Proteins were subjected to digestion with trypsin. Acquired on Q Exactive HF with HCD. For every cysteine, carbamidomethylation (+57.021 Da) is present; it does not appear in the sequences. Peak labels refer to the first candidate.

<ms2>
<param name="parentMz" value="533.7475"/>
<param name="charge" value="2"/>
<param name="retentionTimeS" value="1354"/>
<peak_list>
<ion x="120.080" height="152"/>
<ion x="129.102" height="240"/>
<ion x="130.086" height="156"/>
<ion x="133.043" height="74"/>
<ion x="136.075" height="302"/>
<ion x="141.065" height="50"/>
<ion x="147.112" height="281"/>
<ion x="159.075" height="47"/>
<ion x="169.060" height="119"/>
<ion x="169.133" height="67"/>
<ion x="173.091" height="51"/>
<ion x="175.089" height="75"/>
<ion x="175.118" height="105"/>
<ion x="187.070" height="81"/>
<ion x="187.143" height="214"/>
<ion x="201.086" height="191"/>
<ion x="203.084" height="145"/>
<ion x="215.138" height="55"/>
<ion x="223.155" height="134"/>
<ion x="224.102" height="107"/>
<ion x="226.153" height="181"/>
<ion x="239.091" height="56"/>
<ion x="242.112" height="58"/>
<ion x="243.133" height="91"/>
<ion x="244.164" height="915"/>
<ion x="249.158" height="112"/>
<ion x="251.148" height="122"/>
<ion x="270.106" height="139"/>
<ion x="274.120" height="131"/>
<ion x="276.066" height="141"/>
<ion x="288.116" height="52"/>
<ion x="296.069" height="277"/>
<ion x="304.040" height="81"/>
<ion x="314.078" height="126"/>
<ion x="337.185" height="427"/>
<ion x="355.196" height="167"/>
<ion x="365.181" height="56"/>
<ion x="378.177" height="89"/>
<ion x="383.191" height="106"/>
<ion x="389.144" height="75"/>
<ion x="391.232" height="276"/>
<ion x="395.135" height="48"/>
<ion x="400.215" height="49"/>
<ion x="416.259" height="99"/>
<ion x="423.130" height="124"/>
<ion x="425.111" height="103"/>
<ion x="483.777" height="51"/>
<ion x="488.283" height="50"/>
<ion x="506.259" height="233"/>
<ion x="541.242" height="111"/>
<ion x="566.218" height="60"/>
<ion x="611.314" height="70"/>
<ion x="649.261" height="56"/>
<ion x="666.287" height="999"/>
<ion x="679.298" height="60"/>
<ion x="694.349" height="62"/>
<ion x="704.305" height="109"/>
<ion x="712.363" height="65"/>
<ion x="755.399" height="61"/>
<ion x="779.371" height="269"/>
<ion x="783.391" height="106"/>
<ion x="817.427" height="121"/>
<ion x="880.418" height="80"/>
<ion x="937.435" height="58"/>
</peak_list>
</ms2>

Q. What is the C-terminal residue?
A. K (lysine).

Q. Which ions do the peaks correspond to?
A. immonium F 120.080 | y1-H2O 129.102 | y1-NH3 130.086 | immonium C(cam) 133.043 | y1 147.112 | a2 159.075 | b2-H2O 169.060 | b2 187.070 | int. TL-CO 187.143 | int. TL 215.138 | y2-H2O 226.153 | y2 244.164 | b3-H2O 270.106 | int. LC 274.120 | b3 288.116 | b4-H2O 383.191 | int. LCD 389.144 | y3 391.232 | int. CDF 423.130 | y4 506.259 | y5-NH3 649.261 | y5 666.287 | y6 779.371 | y7 880.418 | y8 937.435

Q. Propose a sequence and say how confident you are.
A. EGTLCDFPK
Assignment confidence: high, 99%

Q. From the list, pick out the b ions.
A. b2 and b3.

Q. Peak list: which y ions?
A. y1, y2, y3, y4, y5, y6, y7 and y8.

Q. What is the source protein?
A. Complement factor H-related protein 5 (CFHR5, Q9BXR6), residues 19 to 27.